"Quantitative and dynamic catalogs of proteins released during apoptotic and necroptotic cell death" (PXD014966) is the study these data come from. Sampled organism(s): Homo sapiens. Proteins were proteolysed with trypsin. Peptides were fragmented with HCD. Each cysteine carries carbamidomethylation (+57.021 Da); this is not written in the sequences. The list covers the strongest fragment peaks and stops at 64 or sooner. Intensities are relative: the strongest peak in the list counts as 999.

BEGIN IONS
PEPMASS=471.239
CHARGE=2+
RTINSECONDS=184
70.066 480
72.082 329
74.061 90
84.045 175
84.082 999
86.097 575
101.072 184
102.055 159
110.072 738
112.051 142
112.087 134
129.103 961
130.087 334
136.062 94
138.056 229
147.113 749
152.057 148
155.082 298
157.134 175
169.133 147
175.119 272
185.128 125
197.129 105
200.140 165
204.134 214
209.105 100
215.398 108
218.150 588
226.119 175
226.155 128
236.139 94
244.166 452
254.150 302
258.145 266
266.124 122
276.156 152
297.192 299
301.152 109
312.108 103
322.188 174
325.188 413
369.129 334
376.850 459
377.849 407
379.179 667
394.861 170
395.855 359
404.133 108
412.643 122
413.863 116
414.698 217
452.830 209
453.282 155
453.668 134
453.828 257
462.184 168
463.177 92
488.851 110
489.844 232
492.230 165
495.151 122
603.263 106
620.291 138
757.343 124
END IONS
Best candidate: LAHQSEEK
Conf.: 0.99
Calculated monoisotopic mass: 940.4614 Da | Bond coverage: 6 of 7 | From protein: Caspase recruitment domain-containing protein 9 (CARD9, Q9H257) | Protein positions: 189-196 | Precursor neutral mass: 940.463 Da | Stretches of unproven order: S5-E6
Peak annotations:
m/z 84.082: imm K-NH3
m/z 129.103: y1-H2O
m/z 147.113: y1
m/z 110.072: imm H
m/z 379.179: y6²⁺
m/z 86.097: imm L/I
m/z 130.087: y1-NH3
m/z 258.145: y2-H2O
m/z 414.698: y7²⁺
m/z 101.072: imm Q
m/z 84.045: imm E-H2O
m/z 157.134: a2
m/z 322.188: b3
m/z 492.230: y4
m/z 102.055: imm E
m/z 276.156: y2
m/z 620.291: y5
m/z 185.128: b2
m/z 757.343: y6
m/z 603.263: y5-NH3